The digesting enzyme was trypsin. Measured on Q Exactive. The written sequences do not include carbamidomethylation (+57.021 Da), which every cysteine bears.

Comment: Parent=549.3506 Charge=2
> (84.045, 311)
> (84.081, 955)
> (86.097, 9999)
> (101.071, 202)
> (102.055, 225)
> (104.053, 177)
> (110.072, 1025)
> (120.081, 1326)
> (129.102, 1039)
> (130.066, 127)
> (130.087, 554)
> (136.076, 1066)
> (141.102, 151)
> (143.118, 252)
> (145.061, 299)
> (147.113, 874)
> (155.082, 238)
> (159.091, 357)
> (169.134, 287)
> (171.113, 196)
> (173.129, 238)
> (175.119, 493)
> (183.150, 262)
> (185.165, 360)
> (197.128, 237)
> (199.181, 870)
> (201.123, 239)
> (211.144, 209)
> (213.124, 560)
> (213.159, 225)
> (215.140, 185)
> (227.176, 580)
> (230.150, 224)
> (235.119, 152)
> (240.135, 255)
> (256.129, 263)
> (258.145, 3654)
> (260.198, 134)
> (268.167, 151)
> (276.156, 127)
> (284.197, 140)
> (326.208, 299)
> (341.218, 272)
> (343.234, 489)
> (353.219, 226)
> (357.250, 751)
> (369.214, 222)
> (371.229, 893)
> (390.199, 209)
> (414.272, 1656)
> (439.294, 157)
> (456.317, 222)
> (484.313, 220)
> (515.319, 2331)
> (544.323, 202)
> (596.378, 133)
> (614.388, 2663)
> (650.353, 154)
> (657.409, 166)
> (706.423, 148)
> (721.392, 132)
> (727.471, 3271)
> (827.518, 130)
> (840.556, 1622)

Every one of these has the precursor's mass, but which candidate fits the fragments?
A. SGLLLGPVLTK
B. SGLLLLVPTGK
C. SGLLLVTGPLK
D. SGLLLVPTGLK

The answer is C, SGLLLVTGPLK. Tally of matched b and y ions: 8 for A, 8 for B, 12 for C and 10 for D.

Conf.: 0.99
Peak assignments:
84.08: imm(K-NH3)
86.10: imm(L/I)
129.10: y1-H2O
130.09: y1-NH3
143.12: int GL-CO
145.06: b2
147.11: y1
155.08: int GP
171.11: int GL
173.13: int VT-CO
183.15: int PL-CO
185.17: int LV-CO
199.18: int LL-CO
201.12: int VT
211.14: int PL
213.16: int LV
227.18: int LL
230.15: a3
240.14: b3-H2O
256.13: int TGP
258.15: b3
260.20: y2
268.17: int GPL
284.20: int GLL
343.23: a4
353.22: b4-H2O
357.25: y3
369.21: int TGPL
371.23: b4
414.27: y4
456.32: a5
484.31: b5
515.32: y5
596.38: y6-H2O
614.39: y6
727.47: y7
840.56: y8